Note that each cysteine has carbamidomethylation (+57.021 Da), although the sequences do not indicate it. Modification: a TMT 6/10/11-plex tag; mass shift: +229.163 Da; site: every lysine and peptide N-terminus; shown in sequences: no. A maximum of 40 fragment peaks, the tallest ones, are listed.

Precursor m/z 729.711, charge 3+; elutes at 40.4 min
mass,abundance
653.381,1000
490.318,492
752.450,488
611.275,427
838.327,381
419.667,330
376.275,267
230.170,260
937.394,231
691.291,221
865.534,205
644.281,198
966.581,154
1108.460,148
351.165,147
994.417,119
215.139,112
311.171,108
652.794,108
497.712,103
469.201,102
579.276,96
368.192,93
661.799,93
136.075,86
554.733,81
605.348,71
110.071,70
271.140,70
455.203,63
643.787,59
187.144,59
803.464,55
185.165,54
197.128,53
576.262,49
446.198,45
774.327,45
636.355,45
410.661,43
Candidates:
  ACDDM[+15.9949]VGNLTLVYNK (0.99)
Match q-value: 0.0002; Protein: ATP synthase gamma chain (atpG, A0A6P1ZK43); Protein positions: 259-273; Measured neutral mass: 2186.111 Da; Residues the ladder does not order: A1-D3
Identified fragments: [(136.08, "imm. Y"), (187.14, "internal-LT-CO"), (197.13, "internal-LT-H2O"), (215.14, "internal-LT"), (230.17, "tag ion"), (271.14, "internal-VGN"), (376.28, "y1"), (490.32, "y2"), (576.26, "b3"), (636.36, "y3-NH3"), (653.38, "y3"), (691.29, "b4"), (752.45, "y4"), (774.33, "b5-CH4SO"), (838.33, "b5"), (865.53, "y5"), (937.39, "b6"), (966.58, "y6"), (994.42, "b7"), (1108.46, "b8")]

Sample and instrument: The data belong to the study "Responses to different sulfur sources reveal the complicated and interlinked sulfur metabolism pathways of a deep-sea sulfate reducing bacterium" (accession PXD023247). Taxonomy: Oceanidesulfovibrio marinus. The protein sample was treated with trypsin for digestion. The instrument was Q Exactive Plus, and the fragmentation method was HCD.